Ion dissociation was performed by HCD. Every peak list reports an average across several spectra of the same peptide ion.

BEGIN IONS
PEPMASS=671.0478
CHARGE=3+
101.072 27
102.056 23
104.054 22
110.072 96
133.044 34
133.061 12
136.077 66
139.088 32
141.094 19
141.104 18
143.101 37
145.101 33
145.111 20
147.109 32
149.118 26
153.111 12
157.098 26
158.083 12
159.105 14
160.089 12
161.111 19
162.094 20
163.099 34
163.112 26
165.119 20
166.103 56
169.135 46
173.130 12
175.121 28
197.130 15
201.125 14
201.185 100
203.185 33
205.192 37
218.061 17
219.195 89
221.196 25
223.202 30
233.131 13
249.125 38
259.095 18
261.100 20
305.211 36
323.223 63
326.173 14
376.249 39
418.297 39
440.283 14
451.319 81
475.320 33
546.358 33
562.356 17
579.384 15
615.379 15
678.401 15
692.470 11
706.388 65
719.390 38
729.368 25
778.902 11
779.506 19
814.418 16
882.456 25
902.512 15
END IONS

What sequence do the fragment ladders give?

With m/z 671.0478 and charge 3+, the precursor has a neutral mass of 2010.122 Da.

The y ladder begins at 19.018 (water plus a proton) and is read from the C-terminus:
y1 451.319: +432.301 = K(+304.21)
y2 579.384: +128.065 = Q
y3 692.470: +113.086 = L/I
y4 779.506: +87.036 = S
Interval from the last y ion to the full peptide (MH+): 1231.62 = a gap (residues unknown)

Stepping through the b ions from the N-terminus, beginning from a proton (1.007):
b1 376.249: +375.242 = A with the terminal +304.21
b2 475.320: +99.071 = V
b3 546.358: +71.038 = A
b(n) 706.388: +160.030 = a gap that may be C + G (this step gives no order)
b(n) 902.512: +196.124 = a gap that may be P + V (this step gives no order)

b 902.512 plus y 779.506 differs from the neutral mass plus two protons by 330.12 = a gap (residues unknown)

So far the sequence reads (+304.21)-AVA<160.030><196.124><330.12>SLQK(+304.21), with masses in place of the unread parts. L = Leu or Ile.

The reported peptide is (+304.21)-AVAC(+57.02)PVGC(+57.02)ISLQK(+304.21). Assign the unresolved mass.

C(+57.02) accounts for the 160.030 gap (calc. 160.031).
PV accounts for the 196.124 gap (calc. 196.121).
GC(+57.02)I accounts for the 330.12 gap (calc. 330.136).
Total: 2010.122 Da calculated, 2010.122 Da from the precursor.

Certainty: near certain
Annotation: 451.319 y(1); 579.384 y(2); 692.470 y(3); 779.506 y(4); 376.249 b(1); 475.320 b(2); 546.358 b(3); 706.388 b(4); 902.512 b(6); 562.356 y(2)-NH3; 678.401 a(4); 101.072 imm. Q; 133.044 imm. C(cam); 305.211 whole tag